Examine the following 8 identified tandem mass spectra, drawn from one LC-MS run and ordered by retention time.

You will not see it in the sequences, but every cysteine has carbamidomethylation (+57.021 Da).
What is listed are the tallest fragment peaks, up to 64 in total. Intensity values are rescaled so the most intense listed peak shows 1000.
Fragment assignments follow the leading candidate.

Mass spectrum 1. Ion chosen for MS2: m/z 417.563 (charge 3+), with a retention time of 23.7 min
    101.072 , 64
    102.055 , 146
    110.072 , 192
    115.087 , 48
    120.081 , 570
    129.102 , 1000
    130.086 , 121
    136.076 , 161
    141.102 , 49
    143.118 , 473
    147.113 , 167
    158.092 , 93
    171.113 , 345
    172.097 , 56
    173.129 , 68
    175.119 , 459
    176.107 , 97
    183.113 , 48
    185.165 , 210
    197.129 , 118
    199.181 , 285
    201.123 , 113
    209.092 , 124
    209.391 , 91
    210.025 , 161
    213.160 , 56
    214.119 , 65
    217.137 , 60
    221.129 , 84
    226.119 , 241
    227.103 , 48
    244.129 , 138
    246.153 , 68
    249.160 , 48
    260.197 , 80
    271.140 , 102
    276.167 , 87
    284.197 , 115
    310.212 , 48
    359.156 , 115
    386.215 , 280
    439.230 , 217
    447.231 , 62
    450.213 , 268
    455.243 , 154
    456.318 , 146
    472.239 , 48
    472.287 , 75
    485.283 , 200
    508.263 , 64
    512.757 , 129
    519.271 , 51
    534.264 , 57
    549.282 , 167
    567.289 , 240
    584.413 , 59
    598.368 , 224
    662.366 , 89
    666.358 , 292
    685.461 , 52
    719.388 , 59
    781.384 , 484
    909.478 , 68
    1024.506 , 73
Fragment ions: 101.07 (imm(Q)); 136.08 (imm(Y)); 158.09 (y1-NH3); 175.12 (y1); 199.18 (a2); 276.17 (y2); 359.16 (DKD internal); 439.23 (y3); 455.24 (y7^2+); 472.24 (IDKD internal); 512.76 (y8^2+); 549.28 (y4-H2O); 567.29 (y4); 666.36 (y5); 781.38 (y6); 909.48 (y7); 1024.51 (y8)
Proposed peptide: IIDKDVQYTR
Reliability: very strong, 99%
Other candidates: none
Measured neutral mass: 1249.667 Da

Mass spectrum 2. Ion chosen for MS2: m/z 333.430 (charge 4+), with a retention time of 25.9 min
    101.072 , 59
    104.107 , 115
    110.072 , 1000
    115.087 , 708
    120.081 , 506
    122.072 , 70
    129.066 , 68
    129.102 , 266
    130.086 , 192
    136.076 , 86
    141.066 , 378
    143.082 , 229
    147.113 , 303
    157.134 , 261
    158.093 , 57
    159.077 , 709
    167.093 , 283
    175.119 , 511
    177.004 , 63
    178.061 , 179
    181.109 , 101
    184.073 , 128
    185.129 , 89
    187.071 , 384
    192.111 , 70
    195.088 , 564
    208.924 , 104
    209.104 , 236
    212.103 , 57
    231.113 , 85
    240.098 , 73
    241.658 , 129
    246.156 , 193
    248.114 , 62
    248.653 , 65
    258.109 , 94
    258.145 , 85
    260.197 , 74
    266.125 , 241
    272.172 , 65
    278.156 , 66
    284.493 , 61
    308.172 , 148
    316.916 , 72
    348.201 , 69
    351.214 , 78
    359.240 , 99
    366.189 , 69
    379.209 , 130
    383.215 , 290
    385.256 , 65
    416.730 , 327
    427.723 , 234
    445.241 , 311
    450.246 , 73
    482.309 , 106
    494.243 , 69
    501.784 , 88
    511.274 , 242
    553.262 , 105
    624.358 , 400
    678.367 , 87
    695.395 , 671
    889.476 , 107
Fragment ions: 101.07 (imm(Q)); 110.07 (imm(H)); 115.09 (a2); 143.08 (b2); 157.13 (AL-CO internal); 158.09 (y1-NH3); 159.08 (AD-CO internal); 167.09 (GH-CO internal); 175.12 (y1); 181.11 (HA-CO internal); 185.13 (AL internal); 187.07 (AD internal); 192.11 (y3^2+); 195.09 (GH internal); 209.10 (HA internal); 240.10 (b3-H2O); 246.16 (y2); 258.11 (b3); 266.13 (QH internal); 278.16 (y7^3+); 308.17 (LGH internal); 348.20 (y6^2+); 366.19 (y3-NH3); 379.21 (LQH internal); 383.22 (y3); 416.73 (y7^2+); 445.24 (y8^2+); 450.25 (HALQ internal); 494.24 (y4-NH3); 501.78 (y9^2+); 511.27 (y4); 624.36 (y5); 678.37 (y6-NH3); 695.40 (y6); 889.48 (y8)
Proposed peptide: AADALGHALQHAR
Reliability: very strong, 99%
Other candidates: none
Measured neutral mass: 1329.691 Da

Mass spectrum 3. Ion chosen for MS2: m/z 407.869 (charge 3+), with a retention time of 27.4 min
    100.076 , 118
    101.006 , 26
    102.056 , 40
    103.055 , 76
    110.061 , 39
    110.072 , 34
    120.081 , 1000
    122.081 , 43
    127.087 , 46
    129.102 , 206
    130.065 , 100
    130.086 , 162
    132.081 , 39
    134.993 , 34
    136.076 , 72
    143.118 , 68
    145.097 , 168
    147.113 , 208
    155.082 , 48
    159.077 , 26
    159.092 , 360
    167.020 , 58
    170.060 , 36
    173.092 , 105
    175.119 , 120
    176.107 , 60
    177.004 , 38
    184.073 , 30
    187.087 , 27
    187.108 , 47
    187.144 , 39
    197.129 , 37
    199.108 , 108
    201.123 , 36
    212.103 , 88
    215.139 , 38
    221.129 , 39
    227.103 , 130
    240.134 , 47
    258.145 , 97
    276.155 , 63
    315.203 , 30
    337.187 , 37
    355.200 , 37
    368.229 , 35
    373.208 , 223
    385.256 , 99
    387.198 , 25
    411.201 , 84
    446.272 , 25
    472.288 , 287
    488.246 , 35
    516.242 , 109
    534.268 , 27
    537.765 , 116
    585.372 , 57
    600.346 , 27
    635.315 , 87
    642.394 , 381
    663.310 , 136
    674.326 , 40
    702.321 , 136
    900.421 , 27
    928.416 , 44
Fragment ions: 102.06 (imm(E)); 120.08 (imm(F)); 129.10 (y1-H2O); 130.09 (y1-NH3); 147.11 (y1); 159.09 (imm(W)); 187.11 (y3^2+); 199.11 (PE-CO internal); 221.13 (a2); 227.10 (PE internal); 258.15 (y2-H2O); 276.16 (y2); 355.20 (y3-H2O); 373.21 (y3); 387.20 (TRE internal); 516.24 (TREE internal); 534.27 (b4); 537.77 (y8^2+); 635.32 (a5); 663.31 (b5)
Proposed peptide: FTREEWPEK
Reliability: very strong, 99%
Other candidates: none
Measured neutral mass: 1220.585 Da

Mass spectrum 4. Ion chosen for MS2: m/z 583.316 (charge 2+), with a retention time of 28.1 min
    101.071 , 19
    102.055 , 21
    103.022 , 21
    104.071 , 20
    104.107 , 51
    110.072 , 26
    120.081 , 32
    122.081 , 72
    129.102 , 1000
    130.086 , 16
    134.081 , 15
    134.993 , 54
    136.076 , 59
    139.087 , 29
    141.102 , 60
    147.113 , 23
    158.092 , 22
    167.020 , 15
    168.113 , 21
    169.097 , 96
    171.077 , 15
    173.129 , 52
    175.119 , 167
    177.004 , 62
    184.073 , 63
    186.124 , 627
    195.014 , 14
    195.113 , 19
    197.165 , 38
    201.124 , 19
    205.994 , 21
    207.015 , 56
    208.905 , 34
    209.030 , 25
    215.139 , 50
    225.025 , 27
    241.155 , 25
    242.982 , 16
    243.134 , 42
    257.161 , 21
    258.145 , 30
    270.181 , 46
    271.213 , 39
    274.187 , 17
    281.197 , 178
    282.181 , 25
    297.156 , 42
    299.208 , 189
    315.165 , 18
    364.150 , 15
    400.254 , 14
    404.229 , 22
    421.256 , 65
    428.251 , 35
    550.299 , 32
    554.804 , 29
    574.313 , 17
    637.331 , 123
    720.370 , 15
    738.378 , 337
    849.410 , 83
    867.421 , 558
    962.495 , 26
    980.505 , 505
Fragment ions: 102.06 (imm(E)); 120.08 (imm(F)); 158.09 (y1-NH3); 168.11 (b2-H2O); 169.10 (b2-NH3); 175.12 (y1); 186.12 (b2); 215.14 (IE-CO internal); 243.13 (IE internal); 257.16 (y2-NH3); 271.21 (a3); 274.19 (y2); 281.20 (b3-H2O); 282.18 (b3-NH3); 299.21 (b3); 364.15 (SEF internal); 400.25 (a4); 404.23 (y3-NH3); 421.26 (y3); 428.25 (b4); 550.30 (y4); 554.80 (y9^2+); 574.31 (prec-H2O^2+); 637.33 (y5); 720.37 (y6-H2O); 738.38 (y6); 849.41 (y7-H2O); 867.42 (y7); 962.50 (y8-H2O); 980.51 (y8)
Proposed peptide: GKIETSEFVR
Reliability: very strong, 99%
Other candidates: none
Measured neutral mass: 1164.617 Da

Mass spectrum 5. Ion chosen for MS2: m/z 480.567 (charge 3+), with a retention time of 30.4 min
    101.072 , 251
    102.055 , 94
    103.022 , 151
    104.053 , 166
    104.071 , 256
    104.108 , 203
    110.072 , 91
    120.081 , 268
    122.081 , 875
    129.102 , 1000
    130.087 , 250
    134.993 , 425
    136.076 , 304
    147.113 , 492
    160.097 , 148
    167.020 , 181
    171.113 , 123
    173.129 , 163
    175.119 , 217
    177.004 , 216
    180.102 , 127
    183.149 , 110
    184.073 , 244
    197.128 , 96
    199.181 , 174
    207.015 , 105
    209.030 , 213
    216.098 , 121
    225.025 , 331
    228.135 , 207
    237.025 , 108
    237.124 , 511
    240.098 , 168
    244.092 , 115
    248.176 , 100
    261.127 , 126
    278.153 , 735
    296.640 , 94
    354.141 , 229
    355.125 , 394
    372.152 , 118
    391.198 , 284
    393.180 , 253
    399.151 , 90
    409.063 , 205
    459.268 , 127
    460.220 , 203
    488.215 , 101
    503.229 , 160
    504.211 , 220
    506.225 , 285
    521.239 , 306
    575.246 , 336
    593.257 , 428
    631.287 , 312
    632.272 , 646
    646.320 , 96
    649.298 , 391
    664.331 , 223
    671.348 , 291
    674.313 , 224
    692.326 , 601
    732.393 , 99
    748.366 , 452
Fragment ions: 101.07 (imm(Q)); 104.05 (imm(M)); 120.08 (imm(F)); 129.10 (y1-H2O); 130.09 (y1-NH3); 147.11 (y1); 216.10 (QD-CO internal); 228.14 (VQ internal); 244.09 (QD internal); 248.18 (a2); 278.15 (y2); 372.15 (QQD internal); 391.20 (b3); 393.18 (y3); 488.22 (b4-H2O); 503.23 (y4-H2O); 504.21 (y4-NH3); 506.23 (b4); 521.24 (y4); 575.25 (b5-H2O); 593.26 (b5); 631.29 (y5-H2O); 632.27 (y5-NH3); 649.30 (y5); 664.33 (a6); 674.31 (b6-H2O); 692.33 (b6); 748.37 (y6)
Proposed peptide: KFDDSVVQQDMK
Reliability: very strong, 99%
Other candidates: none
Measured neutral mass: 1438.679 Da

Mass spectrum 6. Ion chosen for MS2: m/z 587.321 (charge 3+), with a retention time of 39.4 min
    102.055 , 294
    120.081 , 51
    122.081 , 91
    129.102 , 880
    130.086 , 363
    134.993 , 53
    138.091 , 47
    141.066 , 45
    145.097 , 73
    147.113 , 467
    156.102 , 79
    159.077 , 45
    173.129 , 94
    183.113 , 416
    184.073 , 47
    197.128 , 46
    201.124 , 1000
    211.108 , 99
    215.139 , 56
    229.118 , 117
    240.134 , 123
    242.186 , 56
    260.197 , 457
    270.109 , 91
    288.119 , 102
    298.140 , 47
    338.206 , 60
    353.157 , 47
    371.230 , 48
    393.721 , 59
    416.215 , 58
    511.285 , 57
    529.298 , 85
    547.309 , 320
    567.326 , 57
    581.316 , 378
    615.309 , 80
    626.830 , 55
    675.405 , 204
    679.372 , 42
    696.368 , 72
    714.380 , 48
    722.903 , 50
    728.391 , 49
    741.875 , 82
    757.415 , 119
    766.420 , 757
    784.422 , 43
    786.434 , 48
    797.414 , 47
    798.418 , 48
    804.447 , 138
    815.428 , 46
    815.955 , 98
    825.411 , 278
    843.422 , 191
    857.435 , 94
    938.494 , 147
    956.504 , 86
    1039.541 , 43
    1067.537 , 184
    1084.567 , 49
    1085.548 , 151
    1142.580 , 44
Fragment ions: 102.06 (a1); 129.10 (y1-H2O); 130.09 (y1-NH3); 141.07 (GT-H2O internal); 147.11 (y1); 159.08 (GT internal); 201.12 (a2); 211.11 (b2-H2O); 229.12 (b2); 242.19 (y2-H2O); 260.20 (y2); 270.11 (GTE-H2O internal); 288.12 (GTE internal); 298.14 (b3-H2O); 338.21 (y6^2+); 371.23 (y3-H2O); 393.72 (y7-H2O^2+); 416.22 (EKGT internal); 511.29 (y13^3+); 529.30 (y5-H2O); 547.31 (y5); 567.33 (b5-H2O); 581.32 (prec-H2O^3+); 626.83 (b11-H2O^2+); 675.41 (y6); 696.37 (b6-H2O); 714.38 (b6); 722.90 (y12^2+); 741.88 (b13-H2O^2+); 757.42 (y13-H2O^2+); 766.42 (y13^2+); 786.43 (y7-H2O); 798.42 (b14-H2O^2+); 804.45 (y7); 815.43 (a7); 815.96 (y14^2+); 825.41 (b7-H2O); 843.42 (b7); 938.49 (b8-H2O); 956.50 (b8); 1067.54 (b9-H2O); 1085.55 (b9)
Proposed peptide: EVSLREEIEKGTELK
Reliability: very strong, 99%
Other candidates: none
Measured neutral mass: 1758.941 Da

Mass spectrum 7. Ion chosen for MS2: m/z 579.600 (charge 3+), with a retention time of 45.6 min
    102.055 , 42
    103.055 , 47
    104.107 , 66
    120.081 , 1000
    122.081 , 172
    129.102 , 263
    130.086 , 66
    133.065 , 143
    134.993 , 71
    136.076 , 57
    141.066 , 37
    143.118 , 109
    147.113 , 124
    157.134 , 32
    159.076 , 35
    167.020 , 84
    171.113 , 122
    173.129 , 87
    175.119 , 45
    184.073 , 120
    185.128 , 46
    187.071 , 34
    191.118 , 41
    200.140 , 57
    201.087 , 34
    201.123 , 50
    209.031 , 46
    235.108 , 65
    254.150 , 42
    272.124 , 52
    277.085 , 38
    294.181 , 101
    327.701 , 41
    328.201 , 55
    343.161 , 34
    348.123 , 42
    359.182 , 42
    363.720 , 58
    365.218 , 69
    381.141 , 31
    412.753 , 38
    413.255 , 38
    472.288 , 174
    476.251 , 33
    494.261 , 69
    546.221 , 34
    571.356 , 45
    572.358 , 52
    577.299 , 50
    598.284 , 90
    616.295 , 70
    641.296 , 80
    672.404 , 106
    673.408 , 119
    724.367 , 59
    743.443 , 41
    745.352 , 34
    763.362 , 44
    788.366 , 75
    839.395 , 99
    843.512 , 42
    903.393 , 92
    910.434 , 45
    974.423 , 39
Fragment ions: 102.06 (imm(E)); 120.08 (imm(F)); 129.10 (y1-H2O); 130.09 (y1-NH3); 147.11 (y1); 200.14 (b2); 294.18 (y2); 348.12 (M[Oxidation]EA internal); 365.22 (y3); 476.25 (y4-H2O); 494.26 (y4); 577.30 (y5-CH4SO); 598.28 (b6-H2O); 616.30 (b6); 641.30 (y5); 724.37 (y6-CH4SO); 745.35 (b7-H2O); 763.36 (b7); 788.37 (y6); 839.40 (y7-CH4SO); 903.39 (y7); 910.43 (y8-CH4SO); 974.42 (y8)
Proposed peptide: AKEEGTFADFM[Oxidation]EAFK
Reliability: very strong, 99%
Other candidates: none
Measured neutral mass: 1735.778 Da

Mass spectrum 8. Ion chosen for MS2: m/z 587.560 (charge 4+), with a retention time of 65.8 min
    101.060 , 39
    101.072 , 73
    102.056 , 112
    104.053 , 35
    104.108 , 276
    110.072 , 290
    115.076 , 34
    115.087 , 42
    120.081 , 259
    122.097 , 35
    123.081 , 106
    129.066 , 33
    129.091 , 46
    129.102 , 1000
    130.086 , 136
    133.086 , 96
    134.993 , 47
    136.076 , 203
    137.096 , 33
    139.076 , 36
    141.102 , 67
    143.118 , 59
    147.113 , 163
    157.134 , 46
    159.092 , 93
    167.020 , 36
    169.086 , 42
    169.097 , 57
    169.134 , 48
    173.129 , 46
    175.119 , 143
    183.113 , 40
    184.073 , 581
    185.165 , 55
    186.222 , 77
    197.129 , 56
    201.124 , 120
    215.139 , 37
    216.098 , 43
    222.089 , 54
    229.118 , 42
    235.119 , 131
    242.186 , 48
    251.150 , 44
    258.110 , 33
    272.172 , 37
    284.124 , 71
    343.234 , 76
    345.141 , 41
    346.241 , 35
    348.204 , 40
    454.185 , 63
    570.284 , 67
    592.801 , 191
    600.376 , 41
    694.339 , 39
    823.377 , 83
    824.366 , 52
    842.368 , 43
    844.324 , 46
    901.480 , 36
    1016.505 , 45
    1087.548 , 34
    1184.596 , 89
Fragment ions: 101.07 (imm(Q)); 102.06 (imm(E)); 104.05 (imm(M)); 110.07 (imm(H)); 129.10 (y1-H2O); 130.09 (y1-NH3); 147.11 (y1); 159.09 (imm(W)); 242.19 (b2); 284.12 (PAD internal); 343.23 (y3); 345.14 (SQE internal); 348.20 (PHL internal); 592.80 (y10^2+); 600.38 (y5); 694.34 (PHLMSQ internal); 901.48 (y7); 1016.51 (y8); 1087.55 (y9); 1184.60 (y10)
Proposed peptide: LKPHLMSQEVPADWDKEPVK
Reliability: strong, 90%
Other candidates: none
Measured neutral mass: 2346.211 Da

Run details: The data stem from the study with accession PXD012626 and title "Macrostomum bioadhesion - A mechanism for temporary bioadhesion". Sample origin: Macrostomum lignano. Sample conditions: strain: DV1. Digest: trypsin. Fragmentation: HCD; instrument: Q Exactive.